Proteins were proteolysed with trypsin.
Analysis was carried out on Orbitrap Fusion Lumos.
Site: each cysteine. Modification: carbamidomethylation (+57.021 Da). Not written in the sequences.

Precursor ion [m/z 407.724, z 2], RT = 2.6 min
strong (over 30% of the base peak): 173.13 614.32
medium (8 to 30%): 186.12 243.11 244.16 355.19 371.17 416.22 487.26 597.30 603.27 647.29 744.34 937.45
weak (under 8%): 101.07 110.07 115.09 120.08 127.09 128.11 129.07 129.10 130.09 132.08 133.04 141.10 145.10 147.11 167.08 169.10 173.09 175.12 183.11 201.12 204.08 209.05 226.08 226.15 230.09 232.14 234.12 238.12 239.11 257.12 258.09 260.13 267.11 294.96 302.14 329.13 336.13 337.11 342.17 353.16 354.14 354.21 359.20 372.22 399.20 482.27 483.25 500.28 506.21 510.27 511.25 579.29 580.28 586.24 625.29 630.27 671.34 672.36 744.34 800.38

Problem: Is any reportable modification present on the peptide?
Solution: No, none to report.

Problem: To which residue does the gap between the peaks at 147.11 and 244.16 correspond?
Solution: Gap of 97.05 observed, consistent with residue mass 97.05 for proline (P).

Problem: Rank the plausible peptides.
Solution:
- SLNQQPK (prob. 0.98)

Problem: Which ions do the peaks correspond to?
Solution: Imm-Q (101.07), y1-H2O (129.10), y1-NH3 (130.09), y1 (147.11), a2 (173.13), b2-H2O (183.11), b2 (201.12), y2-H2O (226.15), internal-NQ (243.11), y2 (244.16), internal-QQ (257.12), y3-H2O (354.21), y3-NH3 (355.19), internal-NQQ (371.17), y3 (372.22), y4-H2O (482.27), y4-NH3 (483.25), y4 (500.28), y5-NH3 (597.30), y5 (614.32)